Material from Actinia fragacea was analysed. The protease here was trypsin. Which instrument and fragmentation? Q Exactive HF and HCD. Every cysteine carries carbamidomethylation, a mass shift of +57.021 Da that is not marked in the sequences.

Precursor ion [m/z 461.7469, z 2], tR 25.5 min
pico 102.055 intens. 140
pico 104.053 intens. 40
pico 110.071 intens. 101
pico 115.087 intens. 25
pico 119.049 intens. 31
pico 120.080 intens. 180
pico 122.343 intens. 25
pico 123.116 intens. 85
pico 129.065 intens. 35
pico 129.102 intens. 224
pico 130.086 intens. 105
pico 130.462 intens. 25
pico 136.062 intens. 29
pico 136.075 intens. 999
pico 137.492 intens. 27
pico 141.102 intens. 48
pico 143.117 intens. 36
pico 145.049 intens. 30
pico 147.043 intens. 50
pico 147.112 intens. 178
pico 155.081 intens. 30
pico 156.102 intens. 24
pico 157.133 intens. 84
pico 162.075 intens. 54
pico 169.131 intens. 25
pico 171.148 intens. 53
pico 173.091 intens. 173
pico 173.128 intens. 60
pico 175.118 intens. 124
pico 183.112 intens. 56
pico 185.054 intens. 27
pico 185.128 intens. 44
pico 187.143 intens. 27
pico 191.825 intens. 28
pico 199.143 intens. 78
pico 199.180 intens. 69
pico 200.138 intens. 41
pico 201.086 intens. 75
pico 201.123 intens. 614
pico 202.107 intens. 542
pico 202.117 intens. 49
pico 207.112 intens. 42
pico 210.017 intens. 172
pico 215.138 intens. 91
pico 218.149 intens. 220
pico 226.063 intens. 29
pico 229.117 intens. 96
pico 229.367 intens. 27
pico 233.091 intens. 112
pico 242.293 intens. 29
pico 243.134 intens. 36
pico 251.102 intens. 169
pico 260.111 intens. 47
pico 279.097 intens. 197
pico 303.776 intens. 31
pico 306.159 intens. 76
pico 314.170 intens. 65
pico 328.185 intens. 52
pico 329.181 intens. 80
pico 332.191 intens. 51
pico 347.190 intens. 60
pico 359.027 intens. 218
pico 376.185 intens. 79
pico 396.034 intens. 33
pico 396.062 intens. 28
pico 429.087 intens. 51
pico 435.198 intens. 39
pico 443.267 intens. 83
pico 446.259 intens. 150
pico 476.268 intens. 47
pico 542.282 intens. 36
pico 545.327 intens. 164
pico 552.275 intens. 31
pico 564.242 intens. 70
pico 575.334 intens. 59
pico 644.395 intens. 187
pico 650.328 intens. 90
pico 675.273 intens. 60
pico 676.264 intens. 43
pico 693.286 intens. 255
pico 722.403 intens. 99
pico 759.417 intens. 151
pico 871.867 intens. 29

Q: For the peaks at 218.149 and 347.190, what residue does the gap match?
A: The two peaks differ by 129.041; this matches glutamate (E), residue mass 129.043.

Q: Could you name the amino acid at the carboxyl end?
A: K, lysine.

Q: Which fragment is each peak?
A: 147.112 y1 +K, 218.149 y2 +A, 347.190 y3 +E, 446.259 y4 +V, 545.327 y5 +V, 644.395 y6 +V, 759.417 y7 +D, 279.097 b2 +YD, 129.102 y1-H2O, 130.086 y1-NH3, 200.138 y2-H2O, 201.123 y2-NH3, 329.181 y3-H2O, 251.102 a2, 314.170 int DVV, 328.185 int VVE, 102.055 immonium E, 136.075 immonium Y

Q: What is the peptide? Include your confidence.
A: YDVVVEAK [near certain, 99%]

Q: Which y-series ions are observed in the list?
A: y1, y2, y3, y4, y5, y6 and y7.

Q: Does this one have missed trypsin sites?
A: Missed sites: 0.

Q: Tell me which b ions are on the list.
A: b2.

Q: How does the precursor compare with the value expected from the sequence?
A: Calc. m/z 461.7477, error -1.6 ppm.